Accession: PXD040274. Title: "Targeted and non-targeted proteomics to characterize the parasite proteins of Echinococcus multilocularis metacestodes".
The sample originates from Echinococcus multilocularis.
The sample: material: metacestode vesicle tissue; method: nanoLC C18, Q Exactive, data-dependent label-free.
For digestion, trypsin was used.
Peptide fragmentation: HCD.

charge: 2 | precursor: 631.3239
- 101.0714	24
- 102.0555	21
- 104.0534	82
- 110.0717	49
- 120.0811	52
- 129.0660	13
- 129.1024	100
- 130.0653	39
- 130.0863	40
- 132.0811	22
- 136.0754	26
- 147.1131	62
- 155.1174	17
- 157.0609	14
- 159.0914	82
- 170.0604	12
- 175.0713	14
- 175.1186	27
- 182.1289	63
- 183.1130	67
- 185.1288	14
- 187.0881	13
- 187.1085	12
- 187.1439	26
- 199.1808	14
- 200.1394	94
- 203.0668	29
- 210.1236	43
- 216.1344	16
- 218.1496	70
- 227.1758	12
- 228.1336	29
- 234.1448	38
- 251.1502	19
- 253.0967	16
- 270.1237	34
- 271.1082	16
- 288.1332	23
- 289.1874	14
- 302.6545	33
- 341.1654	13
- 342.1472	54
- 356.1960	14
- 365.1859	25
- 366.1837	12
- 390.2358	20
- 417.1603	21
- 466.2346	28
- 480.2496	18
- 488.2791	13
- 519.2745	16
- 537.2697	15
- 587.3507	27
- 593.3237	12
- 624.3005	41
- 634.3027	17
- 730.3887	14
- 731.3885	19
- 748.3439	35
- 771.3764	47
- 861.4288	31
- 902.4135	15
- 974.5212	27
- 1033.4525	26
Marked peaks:
* 147.11 = y(1)+
* 218.15 = y(2)+
* 289.19 = y(3)+
* 390.24 = y(4)+
* 519.27 = y(5)+
* 634.30 = y(6)+
* 748.34 = y(7)+
* 861.43 = y(8)+
* 974.52 = y(9)+
* 288.13 = b(2)+
* 129.10 = y(1)-H2O+
* 130.09 = y(1)-NH3+
* 200.14 = y(2)-H2O+
* 270.12 = b(2)-H2O+
* 417.16 = internal-DETA
* 102.06 = imm. E
* 159.09 = imm. W
Matches:
- WTLLNDETAAK	almost certain
Elemental formula: C56H88N14O19
Calculated mass: 1260.6350 Da
Precursor error: -1.4 ppm
Share of listed intensity explained: 36%
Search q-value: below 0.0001
Protein: 26S proteasome non-ATPase regulatory subunit 5 (EmuJ_000214100, A0A087W0V3)
Species: Echinococcus multilocularis
Observed mass: 1260.633 Da
Stretches of unproven order: W1-T2
Probable second peptide in the scan: QVMMFSATMSK (2+), giving b(2)+ 228.13, y(2)+ 234.14, y(3)+ 365.19, y(4)+ 466.23, y(5)+ 537.27, y(6)+ 624.30, y(8)+ 902.41, y(9)+ 1033.45